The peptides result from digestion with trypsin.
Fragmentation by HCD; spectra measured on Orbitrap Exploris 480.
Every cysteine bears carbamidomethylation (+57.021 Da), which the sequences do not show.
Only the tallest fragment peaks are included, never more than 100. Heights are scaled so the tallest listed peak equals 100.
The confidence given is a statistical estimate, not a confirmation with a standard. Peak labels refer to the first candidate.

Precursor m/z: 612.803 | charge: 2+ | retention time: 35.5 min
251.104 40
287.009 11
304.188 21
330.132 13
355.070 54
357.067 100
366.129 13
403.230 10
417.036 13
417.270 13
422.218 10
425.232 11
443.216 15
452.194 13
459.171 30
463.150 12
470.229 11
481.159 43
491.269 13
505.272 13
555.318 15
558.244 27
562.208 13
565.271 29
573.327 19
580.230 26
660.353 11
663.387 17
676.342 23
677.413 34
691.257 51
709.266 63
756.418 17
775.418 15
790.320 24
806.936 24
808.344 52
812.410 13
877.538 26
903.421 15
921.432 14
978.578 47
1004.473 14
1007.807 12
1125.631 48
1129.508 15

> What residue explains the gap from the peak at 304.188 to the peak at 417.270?
The step is 113.082; leucine or isoleucine (L/I) has residue mass 113.084 and matches it.

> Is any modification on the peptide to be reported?
No modification to report.

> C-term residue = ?
Leucine or isoleucine [L/I].

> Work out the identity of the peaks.
304.19 y3 +TAL | 417.27 y4 +L | 251.10 b2 +SY | 366.13 b3 +D | 481.16 b4 +D | 580.23 b5 +V | 709.27 b6 +E | 808.34 b7 +V | 921.43 b8 +L | 463.15 b4-H2O | 562.21 b5-H2O | 691.26 b6-H2O | 790.32 b7-H2O | 903.42 b8-H2O | 1004.47 b9-H2O | 330.13 int DDV | 443.22 int DVEV | 459.17 int DDVE

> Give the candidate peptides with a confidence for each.
SYDDVEVLTAL
Confidence in the match: almost certain

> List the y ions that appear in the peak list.
y3 and y4.

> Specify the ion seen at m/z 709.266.
At m/z 709.266 the ion is b6, which denotes the first 6 residues (SYDDVE), charge 1+.

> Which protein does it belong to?
Cyclic nucleotide-binding domain protein (MXAN_6248, Q1CYZ6), residues 97 to 107.